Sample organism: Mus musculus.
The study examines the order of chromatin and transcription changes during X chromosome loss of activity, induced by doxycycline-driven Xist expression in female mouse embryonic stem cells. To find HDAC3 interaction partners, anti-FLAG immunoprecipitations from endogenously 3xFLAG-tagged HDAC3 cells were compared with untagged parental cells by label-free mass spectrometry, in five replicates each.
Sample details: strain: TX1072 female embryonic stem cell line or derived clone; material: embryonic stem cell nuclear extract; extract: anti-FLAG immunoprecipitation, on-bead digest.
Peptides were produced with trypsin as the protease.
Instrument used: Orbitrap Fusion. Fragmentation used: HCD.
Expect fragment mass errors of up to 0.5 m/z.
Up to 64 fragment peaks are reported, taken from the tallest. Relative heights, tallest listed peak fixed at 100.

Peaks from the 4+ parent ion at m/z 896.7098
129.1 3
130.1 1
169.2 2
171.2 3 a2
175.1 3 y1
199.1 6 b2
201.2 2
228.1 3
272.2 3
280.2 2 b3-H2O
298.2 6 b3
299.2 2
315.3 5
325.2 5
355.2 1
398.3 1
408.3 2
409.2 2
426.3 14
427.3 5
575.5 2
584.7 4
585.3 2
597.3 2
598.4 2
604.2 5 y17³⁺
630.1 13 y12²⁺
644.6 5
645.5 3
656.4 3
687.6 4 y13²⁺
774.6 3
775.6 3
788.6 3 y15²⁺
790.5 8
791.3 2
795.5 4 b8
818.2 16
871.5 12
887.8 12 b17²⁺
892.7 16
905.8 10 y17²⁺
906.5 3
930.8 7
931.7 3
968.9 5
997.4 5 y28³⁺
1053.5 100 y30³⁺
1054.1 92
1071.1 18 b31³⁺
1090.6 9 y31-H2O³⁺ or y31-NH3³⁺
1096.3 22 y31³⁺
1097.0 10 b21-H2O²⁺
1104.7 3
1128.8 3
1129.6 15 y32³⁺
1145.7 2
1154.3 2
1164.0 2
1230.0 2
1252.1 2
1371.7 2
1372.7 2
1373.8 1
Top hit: TPVQ[+0.9840]PASLPLRGEQEAVPHSDDGGGRHHLGLAQR, probability 25% or TPVQPASLPLRGEQEAVPHSDDGGGRHHLGLAQ[+0.9840]R, probability 25% or TPVQPASLPLRGEQEAVPHSDDGGGRHHLGLAQR picked at isotope +1, probability 10% or TPVQPASLPLRGEQ[+0.9840]EAVPHSDDGGGRHHLGLAQR, probability 10% or something unlisted, probability 30%